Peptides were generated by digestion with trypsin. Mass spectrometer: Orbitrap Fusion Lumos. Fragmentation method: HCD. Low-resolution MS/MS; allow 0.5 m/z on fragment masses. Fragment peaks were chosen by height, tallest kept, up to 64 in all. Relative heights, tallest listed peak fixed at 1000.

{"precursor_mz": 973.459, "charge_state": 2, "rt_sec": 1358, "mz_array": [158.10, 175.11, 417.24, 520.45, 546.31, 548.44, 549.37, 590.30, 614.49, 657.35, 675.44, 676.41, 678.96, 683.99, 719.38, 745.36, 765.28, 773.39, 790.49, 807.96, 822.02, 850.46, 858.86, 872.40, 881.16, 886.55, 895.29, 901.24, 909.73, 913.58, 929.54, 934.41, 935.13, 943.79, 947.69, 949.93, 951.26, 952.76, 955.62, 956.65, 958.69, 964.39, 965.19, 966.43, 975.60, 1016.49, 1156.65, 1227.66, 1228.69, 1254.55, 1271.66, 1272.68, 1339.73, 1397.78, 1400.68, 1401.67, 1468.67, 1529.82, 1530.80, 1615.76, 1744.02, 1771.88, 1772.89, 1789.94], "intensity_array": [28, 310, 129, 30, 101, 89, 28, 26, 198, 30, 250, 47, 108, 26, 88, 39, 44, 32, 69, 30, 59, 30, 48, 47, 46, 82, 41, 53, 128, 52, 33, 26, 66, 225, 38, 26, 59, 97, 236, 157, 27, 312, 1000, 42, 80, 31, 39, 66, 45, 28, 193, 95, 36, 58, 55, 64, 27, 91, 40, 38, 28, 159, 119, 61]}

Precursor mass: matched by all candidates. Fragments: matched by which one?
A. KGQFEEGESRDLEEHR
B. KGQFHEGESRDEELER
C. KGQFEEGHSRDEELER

C, namely KGQFEEGHSRDEELER. b and y ions matched in the spectrum: 10 for A, 16 for B and 21 for C.

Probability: 0.99
What each peak is: 175.11 -> y(1) | 417.24 -> y(3) | 546.31 -> y(4) | 590.30 -> b(5) | 614.49 -> y(10) 2+ | 657.35 -> y(5)-H2O | 675.44 -> y(5) | 676.41 -> y(5) iso1 | 678.96 -> y(11) 2+ | 719.38 -> b(6) | 773.39 -> y(6)-NH3 | 790.49 -> y(6) | 807.96 -> y(13)-H2O 2+ | 822.02 -> b(14) 2+ | 881.16 -> y(14) 2+ | 886.55 -> b(15) 2+ | 909.73 -> y(15) 2+ | 913.58 -> b(8) | 929.54 -> y(7)-NH3 | 964.39 -> precursor-H2O 2+ | 1016.49 -> y(8)-NH3 | 1156.65 -> b(10) | 1227.66 -> y(10) | 1228.69 -> y(10) iso1 | 1254.55 -> b(11)-NH3 | 1271.66 -> b(11) | 1272.68 -> b(11) iso1 | 1339.73 -> y(11)-NH3 | 1400.68 -> b(12) | 1468.67 -> y(12)-NH3 | 1529.82 -> b(13) | 1530.80 -> b(13) iso1 | 1615.76 -> y(13)-NH3 | 1771.88 -> b(15) | 1772.89 -> b(15) iso1